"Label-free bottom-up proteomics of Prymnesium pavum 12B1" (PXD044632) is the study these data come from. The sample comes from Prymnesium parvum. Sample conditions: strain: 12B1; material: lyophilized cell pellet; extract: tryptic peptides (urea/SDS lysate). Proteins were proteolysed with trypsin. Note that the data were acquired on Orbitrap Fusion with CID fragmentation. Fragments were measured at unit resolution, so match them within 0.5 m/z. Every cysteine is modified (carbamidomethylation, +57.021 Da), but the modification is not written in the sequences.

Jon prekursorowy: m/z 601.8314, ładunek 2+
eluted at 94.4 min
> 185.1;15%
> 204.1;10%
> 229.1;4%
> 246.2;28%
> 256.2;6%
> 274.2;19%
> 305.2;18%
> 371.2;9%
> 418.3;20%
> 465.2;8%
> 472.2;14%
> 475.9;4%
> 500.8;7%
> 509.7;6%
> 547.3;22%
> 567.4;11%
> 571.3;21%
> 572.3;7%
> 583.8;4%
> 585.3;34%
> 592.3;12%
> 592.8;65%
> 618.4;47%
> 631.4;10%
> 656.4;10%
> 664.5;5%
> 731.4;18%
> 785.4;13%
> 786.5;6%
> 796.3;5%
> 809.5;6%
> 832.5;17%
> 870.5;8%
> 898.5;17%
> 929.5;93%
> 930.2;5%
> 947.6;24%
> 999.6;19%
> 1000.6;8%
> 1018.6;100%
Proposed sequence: AIADTLAELTGK
Estimated confidence: 99%
Calculated monoisotopic mass: 1201.6554 Da | Bond coverage: 9 of 11 | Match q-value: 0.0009 | Protein: Phosphoglycerate kinase (AB1Y20_022475, A0AB34JJ34) | Position in protein: 421-432 | Protein's organism: Prymnesium parvum | Peptide ends: one end was not made by the enzyme | Stretches of unproven order: A1-I2, G11-K12
Assignments: 1018.6 -> y10 | 929.5 -> y9-H2O | 592.8 -> precursor-H2O 2+ | 618.4 -> y6 | 585.3 -> b6 | 947.6 -> y9 | 547.3 -> y5 | 418.3 -> y4 | 999.6 -> b10 | 305.2 -> y3 | 731.4 -> y7 | 898.5 -> b9 | 832.5 -> y8 | 185.1 -> b2 | 472.2 -> b5 | 785.4 -> b8 | 567.4 -> b6-H2O | 204.1 -> y2 | 656.4 -> b7 | 371.2 -> b4 | 870.5 -> a9 | 500.8 -> y10-H2O 2+ | 509.7 -> y10 2+ | 256.2 -> b3 | 786.5 -> b8 13C